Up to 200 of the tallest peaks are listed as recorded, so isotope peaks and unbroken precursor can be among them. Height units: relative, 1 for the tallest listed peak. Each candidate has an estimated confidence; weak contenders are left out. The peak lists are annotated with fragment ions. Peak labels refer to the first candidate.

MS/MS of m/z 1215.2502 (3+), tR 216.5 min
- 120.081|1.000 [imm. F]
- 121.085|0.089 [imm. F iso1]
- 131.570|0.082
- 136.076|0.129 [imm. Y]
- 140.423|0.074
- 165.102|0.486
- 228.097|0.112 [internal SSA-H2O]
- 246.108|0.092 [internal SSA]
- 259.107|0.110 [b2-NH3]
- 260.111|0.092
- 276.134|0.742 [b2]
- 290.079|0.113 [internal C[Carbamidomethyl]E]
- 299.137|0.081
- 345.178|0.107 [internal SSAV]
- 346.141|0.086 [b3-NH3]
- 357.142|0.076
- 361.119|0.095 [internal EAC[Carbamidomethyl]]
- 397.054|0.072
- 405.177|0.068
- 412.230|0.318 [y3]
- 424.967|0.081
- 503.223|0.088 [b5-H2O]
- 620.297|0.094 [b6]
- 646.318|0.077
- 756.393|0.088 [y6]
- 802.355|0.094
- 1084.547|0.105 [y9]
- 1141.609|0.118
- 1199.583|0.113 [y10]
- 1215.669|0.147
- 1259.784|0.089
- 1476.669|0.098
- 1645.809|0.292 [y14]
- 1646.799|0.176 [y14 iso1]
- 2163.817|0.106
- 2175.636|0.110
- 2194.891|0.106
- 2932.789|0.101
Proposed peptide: FQSSAVMALQEAC[Carbamidomethyl]EAYLVGLFEDTNLC[Carbamidomethyl]AIH[Carbamidomethyl]AK 0.40
Neutral mass: 3642.729 Da

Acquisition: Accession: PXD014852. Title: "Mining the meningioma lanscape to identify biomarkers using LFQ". Organism of origin: Homo sapiens. Experimental condition: material: brain tumor tissue; clinical group: meningioma. Proteolytic enzyme: trypsin. The peptide ions were fragmented by HCD; the mass spectrometer was Q Exactive.